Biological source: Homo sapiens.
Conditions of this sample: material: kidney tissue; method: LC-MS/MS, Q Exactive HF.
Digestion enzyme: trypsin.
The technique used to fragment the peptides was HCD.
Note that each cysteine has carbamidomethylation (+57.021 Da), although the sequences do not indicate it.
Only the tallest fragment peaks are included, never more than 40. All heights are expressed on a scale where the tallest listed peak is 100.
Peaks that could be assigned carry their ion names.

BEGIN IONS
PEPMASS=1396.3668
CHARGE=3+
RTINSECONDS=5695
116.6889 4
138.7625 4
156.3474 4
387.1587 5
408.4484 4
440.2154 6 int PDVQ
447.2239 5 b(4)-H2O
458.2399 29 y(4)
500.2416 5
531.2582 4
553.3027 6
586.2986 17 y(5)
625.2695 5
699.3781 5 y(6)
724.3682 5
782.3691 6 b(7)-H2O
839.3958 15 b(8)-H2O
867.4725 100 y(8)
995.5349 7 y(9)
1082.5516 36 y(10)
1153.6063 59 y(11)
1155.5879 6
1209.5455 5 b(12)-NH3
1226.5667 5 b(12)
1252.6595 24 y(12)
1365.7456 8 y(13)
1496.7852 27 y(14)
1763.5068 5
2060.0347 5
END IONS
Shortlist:
- YTLSYTAGPQGSPLSDPDVQITGNNIMLVASQPALQGPER picked at isotope +1 - 85%
- none of these - 15%
Theoretical neutral mass: 4185.0688 Da
Order not shown by the fragments: Y1-S12, P13-I26, P33-A34, G37-R40